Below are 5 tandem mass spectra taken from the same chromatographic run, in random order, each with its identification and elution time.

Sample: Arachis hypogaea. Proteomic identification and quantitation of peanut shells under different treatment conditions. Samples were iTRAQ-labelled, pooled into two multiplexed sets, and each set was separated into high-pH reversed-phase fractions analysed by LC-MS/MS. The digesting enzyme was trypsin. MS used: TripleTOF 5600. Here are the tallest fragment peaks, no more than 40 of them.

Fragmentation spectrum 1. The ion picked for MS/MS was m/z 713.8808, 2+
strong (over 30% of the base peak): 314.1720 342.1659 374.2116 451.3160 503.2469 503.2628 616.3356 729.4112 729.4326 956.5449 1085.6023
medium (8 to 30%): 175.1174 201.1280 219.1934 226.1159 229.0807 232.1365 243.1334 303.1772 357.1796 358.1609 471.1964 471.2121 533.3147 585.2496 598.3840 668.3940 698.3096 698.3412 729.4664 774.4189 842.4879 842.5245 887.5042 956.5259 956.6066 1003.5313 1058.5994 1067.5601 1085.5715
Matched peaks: y(1) 175.1174; b(2) 229.0807; y(2) 232.1365; internal-LE 243.1334; y(3) 303.1772; a(3) 314.1720; b(3) 342.1659; internal-LEN 357.1796; internal-DLE 358.1609; y(4) 374.2116; b(4) 471.2121; y(5) 503.2628; b(5) 585.2496; y(6) 616.3356; b(6) 698.3412; y(7) 729.4326; y(8) 842.5245; y(9) 956.5449; y(10) 1085.6023
Sequences that fit:
- [+42.0106]-ADLENLLLEAAGR (near certain, 99%)
tR = 59.5 min

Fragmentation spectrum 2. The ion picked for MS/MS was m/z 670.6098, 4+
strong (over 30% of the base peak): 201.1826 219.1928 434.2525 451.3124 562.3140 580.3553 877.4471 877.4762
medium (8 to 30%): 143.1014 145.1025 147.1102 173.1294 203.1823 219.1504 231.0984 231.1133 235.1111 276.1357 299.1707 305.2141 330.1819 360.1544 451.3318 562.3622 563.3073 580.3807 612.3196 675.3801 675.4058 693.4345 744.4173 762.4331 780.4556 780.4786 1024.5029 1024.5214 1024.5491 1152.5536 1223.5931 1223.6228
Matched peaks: internal-TE 231.0984; internal-FQ 276.1357; internal-QAV 299.1707; tag ion 305.2141; b(1) 434.2525; y(1) 451.3124; b(2) 562.3140; y(2) 580.3553; b(3) 675.4058; y(3) 693.4345; b(4)-H2O 744.4173; b(4) 762.4331; y(4) 780.4786; b(5) 877.4471; b(6) 1024.5214; b(8) 1223.6228
Sequences that fit:
- [+304.2054]-EQLSDFQAVVFTETSLEK[+304.2054] (near certain, 99%)
tR = 46.4 min

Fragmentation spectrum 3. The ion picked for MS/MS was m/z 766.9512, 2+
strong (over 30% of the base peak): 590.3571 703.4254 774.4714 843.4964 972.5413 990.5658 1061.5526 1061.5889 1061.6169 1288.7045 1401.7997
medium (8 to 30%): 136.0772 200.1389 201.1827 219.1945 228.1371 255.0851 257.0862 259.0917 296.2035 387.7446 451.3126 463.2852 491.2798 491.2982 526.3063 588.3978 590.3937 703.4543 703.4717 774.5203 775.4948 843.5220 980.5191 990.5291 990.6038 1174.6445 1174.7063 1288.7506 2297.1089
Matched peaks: b(1) 491.2982; b(2) 590.3571; b(3) 703.4543; b(4) 774.4714; b(5)-H2O 843.4964; b(6)-H2O 972.5413; b(6) 990.5658; b(7) 1061.5889; b(9) 1288.7045; b(10) 1401.7997
Sequences that fit:
- [+304.2054]-WVLASEALNLL (near certain, 99%)
tR = 63.5 min

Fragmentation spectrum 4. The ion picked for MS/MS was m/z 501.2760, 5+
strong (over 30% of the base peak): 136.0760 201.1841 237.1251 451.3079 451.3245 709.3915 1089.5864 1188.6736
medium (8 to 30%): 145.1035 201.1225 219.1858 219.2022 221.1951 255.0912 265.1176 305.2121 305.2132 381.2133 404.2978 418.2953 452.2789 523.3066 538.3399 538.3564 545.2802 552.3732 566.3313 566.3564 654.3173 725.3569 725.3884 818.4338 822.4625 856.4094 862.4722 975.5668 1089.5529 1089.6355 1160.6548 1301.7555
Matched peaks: immonium Y 136.0760; tag ion 305.2132; b(4)++ 381.2133; y(1) 451.3245; y(2) 538.3564; b(5) 862.4722; b(6) 975.5668; b(7) 1089.5864; b(8) 1188.6736; b(9) 1301.7555
Sequences that fit:
- [+304.2054]-RDGQTLNVLVTYDANSK[+304.2054] (near certain, 99%)
tR = 30.3 min

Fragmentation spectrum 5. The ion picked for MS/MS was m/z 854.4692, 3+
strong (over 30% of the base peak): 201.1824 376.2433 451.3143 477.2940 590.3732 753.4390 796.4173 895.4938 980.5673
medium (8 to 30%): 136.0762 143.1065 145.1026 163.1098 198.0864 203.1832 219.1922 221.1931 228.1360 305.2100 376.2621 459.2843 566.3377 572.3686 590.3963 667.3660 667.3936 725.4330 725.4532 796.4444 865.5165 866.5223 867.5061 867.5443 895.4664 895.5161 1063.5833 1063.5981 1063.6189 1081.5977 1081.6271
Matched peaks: immonium Y 136.0762; tag ion 305.2100; b(1) 376.2433; y(1) 451.3143; b(2)-H2O 459.2843; b(2) 477.2940; y(2) 566.3377; b(3)-H2O 572.3686; b(3) 590.3732; y(3) 667.3936; b(4) 753.4390; y(4) 796.4444; b(5) 866.5223; y(5) 895.4938; b(6) 980.5673; y(7)-H2O 1063.5981; b(7)-H2O 1063.6189; y(7) 1081.5977; b(7) 1081.6271
Sequences that fit:
- [+304.2054]-ATLYLNTLGGDGSVVETDK[+304.2054] (near certain, 99%)
tR = 32.0 min